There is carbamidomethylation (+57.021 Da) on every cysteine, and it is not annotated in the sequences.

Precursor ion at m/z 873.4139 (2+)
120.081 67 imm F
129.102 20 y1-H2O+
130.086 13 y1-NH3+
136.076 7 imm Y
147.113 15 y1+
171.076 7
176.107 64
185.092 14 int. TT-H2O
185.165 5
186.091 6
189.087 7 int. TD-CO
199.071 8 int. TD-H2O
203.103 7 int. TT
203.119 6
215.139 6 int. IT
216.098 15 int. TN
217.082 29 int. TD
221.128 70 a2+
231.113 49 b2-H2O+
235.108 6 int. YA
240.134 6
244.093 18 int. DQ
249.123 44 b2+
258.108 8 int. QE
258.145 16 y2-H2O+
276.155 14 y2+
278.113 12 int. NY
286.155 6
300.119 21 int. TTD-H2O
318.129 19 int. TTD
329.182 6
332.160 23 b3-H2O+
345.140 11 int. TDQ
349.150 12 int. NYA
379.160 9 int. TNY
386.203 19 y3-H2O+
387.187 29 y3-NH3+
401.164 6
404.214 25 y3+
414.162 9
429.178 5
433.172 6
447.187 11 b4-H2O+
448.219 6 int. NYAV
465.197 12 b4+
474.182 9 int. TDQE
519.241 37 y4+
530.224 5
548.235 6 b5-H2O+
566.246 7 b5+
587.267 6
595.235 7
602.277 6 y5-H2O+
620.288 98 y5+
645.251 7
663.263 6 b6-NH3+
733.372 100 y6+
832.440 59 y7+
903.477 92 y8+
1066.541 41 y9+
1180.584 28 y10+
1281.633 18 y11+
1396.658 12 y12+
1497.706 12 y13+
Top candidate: FTTDTNYAVITDQEK (0.99)
Chemical formula: C76H116N18O29 | Monoisotopic mass: 1744.8156 Da | Intensity explained: 88% | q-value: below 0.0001 | Protein: Lipoprotein (VSAL_I1969, B6EH72) | Protein positions: 135-149 | Species: Aliivibrio salmonicida | Observed mass: 1744.813 Da | Order not shown by the fragments: F1-T2

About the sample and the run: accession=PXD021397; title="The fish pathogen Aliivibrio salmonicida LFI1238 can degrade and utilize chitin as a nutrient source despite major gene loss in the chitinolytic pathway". Derived from Aliivibrio salmonicida LFI1238. Sample details: strain: LFI1238; medium: minimal medium with 1% beta-chitin as sole carbon source; time: mid-exponential phase. The proteins had been digested by trypsin. Spectra from Q Exactive, fragmentation method HCD.